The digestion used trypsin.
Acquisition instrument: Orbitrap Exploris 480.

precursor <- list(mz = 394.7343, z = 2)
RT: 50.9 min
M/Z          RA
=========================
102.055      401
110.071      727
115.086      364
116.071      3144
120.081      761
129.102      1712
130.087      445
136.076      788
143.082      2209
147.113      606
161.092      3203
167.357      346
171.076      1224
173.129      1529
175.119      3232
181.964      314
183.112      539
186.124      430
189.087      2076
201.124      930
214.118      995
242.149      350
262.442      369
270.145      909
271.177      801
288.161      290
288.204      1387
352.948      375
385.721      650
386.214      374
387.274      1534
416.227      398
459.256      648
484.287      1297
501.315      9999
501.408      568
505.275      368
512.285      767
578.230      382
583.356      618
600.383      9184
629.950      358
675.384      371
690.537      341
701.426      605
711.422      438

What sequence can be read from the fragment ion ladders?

Precursor at m/z 394.7343 and 2+, hence neutral mass 787.454 Da.

y ladder (C-terminus first), start = water + proton (19.018):
y1 175.119: +156.101 = R
y2 288.204: +113.085 = L/I
y3 387.274: +99.070 = V
y4 501.315: +114.041 = N
y5 600.383: +99.068 = V
y6 701.426: +101.043 = T
Intact peptide (MH+) less the final y ion: 87.04 = S

b fragments, read from the N-terminus, starting with one proton (1.007):
b2 189.087: +188.080 = a gap consistent with G + M, or S + T
b3 288.161: +99.074 = V

The peptide in the match is STVNVLR, at 787.455 Da by calculation. The steps do not tell L from I, so the letters chosen there are not shown by the ladders.

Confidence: confident, 99%
Peak assignments: 161.092 -> a2; 171.076 -> b2-H2O; 173.129 -> internal TV-CO; 175.119 -> y1; 183.112 -> internal TV-H2O; 186.124 -> internal VN-CO; 189.087 -> b2; 201.124 -> internal TV; 214.118 -> internal VN; 270.145 -> b3-H2O; 271.177 -> y2-NH3; 288.161 -> b3; 288.204 -> y2; 387.274 -> y3; 484.287 -> y4-NH3; 501.315 -> y4; 583.356 -> y5-NH3; 600.383 -> y5; 701.426 -> y6